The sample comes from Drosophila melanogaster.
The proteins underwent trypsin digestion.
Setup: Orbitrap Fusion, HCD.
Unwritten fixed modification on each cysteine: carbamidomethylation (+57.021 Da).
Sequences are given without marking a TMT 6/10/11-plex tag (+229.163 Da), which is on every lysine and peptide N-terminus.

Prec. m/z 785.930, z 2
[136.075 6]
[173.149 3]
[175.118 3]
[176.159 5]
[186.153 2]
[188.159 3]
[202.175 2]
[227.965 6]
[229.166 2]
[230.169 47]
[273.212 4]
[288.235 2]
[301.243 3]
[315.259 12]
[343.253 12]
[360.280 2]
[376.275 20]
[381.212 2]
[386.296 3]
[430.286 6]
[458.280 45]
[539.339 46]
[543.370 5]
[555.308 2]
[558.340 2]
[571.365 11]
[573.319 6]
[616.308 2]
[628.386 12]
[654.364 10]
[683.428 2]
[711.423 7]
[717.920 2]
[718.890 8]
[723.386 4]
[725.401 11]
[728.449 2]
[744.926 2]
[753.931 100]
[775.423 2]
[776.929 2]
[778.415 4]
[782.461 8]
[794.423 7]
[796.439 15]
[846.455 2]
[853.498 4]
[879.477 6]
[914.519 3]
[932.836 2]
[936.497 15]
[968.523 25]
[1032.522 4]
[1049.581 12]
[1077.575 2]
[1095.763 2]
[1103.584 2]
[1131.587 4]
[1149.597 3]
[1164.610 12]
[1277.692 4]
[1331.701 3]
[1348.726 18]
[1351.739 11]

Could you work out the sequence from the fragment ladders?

Converting the precursor at m/z 785.930 (2+) to neutral mass gives 1569.845 Da.

y series, C-terminal end first, starting from the mass of water plus a proton (19.018):
y1 376.275: +357.257 = K(+229.16)
y2 539.339: +163.064 = Y
y3 654.364: +115.025 = D
y4 725.401: +71.037 = A
y5 796.439: +71.038 = A
Gap from the last y ion to MH+: 774.41 = an unassigned stretch

b series, N-terminal residue first, counted from a proton (1.007):
b1 343.253: +342.246 = L/I with the terminal +229.16
b2 458.280: +115.027 = D
b3 571.365: +113.085 = L/I
b4 628.386: +57.021 = G
b5 775.423: +147.037 = M(+15.99)
b6 846.455: +71.032 = A
b(n) 1032.522: +186.067 = tentatively W, or A + D, or E + G, order unknown
From the final b ion to the whole peptide (MH+ minus water): 520.32 = tentatively K(+229.16) + Y, order unknown

The spectrum is assigned to LDLGM(+15.99)AADYK, calculated mass 1569.848 Da. The steps do not tell L from I, so the letters chosen there are not shown by the ladders.

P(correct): 99%
Peak labels:
| m/z | ion |
|---|---|
| 136.075 | immonium Y |
| 230.169 | cleaved tag |
| 315.259 | a1 |
| 343.253 | b1 |
| 376.275 | y1 |
| 430.286 | a2 |
| 458.280 | b2 |
| 539.339 | y2 |
| 543.370 | a3 |
| 571.365 | b3 |
| 628.386 | b4 |
| 654.364 | y3 |
| 711.423 | b5-CH4SO |
| 725.401 | y4 |
| 753.931 | precursor-CH4SO++ |
| 775.423 | b5 |
| 776.929 | precursor-H2O++ |
| 782.461 | b6-CH4SO |
| 796.439 | y5 |
| 846.455 | b6 |
| 853.498 | b7-CH4SO |
| 879.477 | y6-CH4SO |
| 936.497 | y7-CH4SO |
| 968.523 | b8-CH4SO |
| 1032.522 | b8 |
| 1049.581 | y8-CH4SO |
| 1131.587 | b9-CH4SO |
| 1164.610 | y9-CH4SO |